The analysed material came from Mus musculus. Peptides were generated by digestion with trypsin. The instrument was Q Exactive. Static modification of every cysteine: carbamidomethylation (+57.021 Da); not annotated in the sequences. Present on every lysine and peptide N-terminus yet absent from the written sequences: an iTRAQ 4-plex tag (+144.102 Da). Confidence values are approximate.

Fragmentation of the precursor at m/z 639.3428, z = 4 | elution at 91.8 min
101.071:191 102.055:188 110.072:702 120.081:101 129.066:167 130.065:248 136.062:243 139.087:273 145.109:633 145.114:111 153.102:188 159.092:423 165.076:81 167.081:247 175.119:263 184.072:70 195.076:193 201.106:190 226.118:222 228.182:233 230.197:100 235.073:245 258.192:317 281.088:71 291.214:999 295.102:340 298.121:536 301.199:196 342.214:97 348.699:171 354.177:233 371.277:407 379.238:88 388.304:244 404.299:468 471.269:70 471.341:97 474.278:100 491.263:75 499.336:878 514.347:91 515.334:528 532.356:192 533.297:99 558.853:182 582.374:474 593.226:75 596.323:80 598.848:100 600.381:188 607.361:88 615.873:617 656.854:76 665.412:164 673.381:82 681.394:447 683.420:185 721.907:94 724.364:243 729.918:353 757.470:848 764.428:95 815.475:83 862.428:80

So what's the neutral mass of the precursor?
Using (m/z − 1.00728) × 4, the mass is 2553.342 Da.

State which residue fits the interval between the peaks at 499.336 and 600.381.
The gap amounts to 101.045; the matching residue is threonine (T) at residue mass 101.048.

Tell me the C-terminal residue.
Residue: lysine (K).

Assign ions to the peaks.
y1	291.214
y2	404.299
y3	532.356
y5	757.470
y5 2+	379.238
y6 2+	515.334
y7 2+	558.853
y8 2+	615.873
y9 2+	681.394
y10 2+	729.918
b1	258.192
b2	371.277
b3	499.336
b4	600.381
b6	815.475
y3-H2O	514.347
y8-NH3 2+	607.361
y11-H3PO4 2+	764.428
b4-H2O	582.374
b5-H2O	683.420
a1	230.197
a3	471.341
int. PQ	226.118
int. PQQ	354.177
int. NSK	474.278
immonium Q	101.071
whole tag	145.109

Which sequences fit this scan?
1. LLQTTNNS[Phospho]PMNSKPQQIK: 98%